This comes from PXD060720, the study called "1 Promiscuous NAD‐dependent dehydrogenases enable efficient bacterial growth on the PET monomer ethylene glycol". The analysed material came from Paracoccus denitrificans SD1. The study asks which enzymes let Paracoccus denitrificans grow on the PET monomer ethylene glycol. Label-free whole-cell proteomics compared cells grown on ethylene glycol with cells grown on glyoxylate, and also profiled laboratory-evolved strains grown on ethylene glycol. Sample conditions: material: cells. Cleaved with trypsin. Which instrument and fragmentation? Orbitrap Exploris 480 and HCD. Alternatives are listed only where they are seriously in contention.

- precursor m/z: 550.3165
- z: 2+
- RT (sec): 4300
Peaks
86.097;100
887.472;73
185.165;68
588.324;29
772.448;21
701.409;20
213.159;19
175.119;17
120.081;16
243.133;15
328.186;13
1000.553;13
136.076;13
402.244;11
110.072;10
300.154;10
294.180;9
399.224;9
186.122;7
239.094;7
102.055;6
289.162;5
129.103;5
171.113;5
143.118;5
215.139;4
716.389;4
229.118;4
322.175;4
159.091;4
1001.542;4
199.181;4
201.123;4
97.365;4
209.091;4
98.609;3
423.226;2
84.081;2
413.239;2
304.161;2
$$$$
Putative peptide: VLDALWLNR
Chance of being right: 0.99
Alternative assignments: none
Modified residues: none
Precursor mass error: -0.1 ppm
Cleavages seen: 8 of 8
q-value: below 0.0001
Source protein: Binding-protein-dependent transport systems inner membrane component (Pden_0033, A1AY06)
Residues: 35-43
Observed mass: 1098.618 Da
Stretches of unproven order: none
Ion assignments: y1 = 175.119, y2 = 289.162, y3 = 402.244, y4 = 588.324, y5 = 701.409, y6 = 772.448, y7 = 887.472, y8 = 1000.553, b2 = 213.159, b3 = 328.186, b4 = 399.224, a2 = 185.165, internal LD-CO = 201.123, internal LD = 229.118, internal LDA = 300.154, internal LDAL = 413.239, L/I immonium = 86.097, W immonium = 159.091